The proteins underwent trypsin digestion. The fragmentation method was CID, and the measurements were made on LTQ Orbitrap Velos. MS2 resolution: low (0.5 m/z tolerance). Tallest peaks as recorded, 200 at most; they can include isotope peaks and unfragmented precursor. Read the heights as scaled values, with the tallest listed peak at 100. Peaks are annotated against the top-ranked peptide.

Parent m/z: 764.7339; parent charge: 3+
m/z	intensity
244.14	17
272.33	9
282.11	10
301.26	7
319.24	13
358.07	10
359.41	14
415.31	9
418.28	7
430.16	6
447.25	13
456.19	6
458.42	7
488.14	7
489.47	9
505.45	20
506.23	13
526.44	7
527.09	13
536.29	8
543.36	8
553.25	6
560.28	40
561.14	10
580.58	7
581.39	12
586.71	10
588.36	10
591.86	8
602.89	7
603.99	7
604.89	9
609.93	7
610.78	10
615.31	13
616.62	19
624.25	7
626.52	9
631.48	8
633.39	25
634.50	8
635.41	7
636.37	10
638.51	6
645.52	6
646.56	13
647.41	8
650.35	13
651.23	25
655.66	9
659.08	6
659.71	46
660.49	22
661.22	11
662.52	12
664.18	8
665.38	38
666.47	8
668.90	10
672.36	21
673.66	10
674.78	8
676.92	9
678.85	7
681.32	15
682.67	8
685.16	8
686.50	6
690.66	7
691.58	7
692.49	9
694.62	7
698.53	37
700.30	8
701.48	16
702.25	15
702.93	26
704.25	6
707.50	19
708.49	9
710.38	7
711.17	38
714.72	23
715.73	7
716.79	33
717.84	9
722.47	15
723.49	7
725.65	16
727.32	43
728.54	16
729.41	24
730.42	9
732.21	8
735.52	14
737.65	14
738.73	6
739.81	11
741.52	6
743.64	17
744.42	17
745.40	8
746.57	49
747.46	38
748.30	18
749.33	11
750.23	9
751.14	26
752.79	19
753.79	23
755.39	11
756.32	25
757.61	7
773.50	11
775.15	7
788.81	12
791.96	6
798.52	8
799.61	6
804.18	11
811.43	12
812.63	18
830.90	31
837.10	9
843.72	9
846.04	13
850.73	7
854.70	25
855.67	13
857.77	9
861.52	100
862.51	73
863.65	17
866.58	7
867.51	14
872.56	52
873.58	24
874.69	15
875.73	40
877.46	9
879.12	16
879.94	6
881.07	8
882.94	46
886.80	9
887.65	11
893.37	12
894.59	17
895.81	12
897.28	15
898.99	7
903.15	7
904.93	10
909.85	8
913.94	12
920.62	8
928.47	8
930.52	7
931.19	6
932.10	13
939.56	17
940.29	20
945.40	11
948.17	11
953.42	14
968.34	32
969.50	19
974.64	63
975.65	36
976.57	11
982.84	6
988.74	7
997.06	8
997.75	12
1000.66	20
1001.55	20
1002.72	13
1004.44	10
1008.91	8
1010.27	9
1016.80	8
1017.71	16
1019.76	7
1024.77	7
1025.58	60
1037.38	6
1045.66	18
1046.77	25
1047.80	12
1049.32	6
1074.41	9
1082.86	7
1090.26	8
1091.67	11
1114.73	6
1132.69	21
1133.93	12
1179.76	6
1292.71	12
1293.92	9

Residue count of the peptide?
A total of 20 residues.

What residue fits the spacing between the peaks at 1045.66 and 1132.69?
The spacing of 87.03 matches serine (S), whose residue mass is 87.03.

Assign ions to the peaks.
244.14: y2, 505.45: y4, 633.39: y5, 861.52: y7, 974.64: y8, 1045.66: y9, 1132.69: y10, 1292.71: y11, 711.17: y12(2+), 875.73: y15(2+), 939.56: y16(2+), 997.06: y17(2+), 665.38: y17(3+), 1046.77: y18(2+), 1090.26: y19(2+), 727.32: y19(3+), 415.31: b4, 543.36: b5, 672.36: b6, 773.50: b7, 872.56: b8, 1000.66: b9, 659.71: b12(2+), 716.79: b13(2+), 830.90: b15(2+), 894.59: b16(2+), 968.34: b17(2+), 272.33: b5(2+) or a3, 634.50: y5+i, 873.58: b8+i, 975.65: y8+i

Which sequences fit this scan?
ISVDKETVKC[+57.0215]SAIVEQFNPK, probability 0.99

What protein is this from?
Ig-like domain-containing protein (GIV14, Q5GAK2), residues 128 to 147.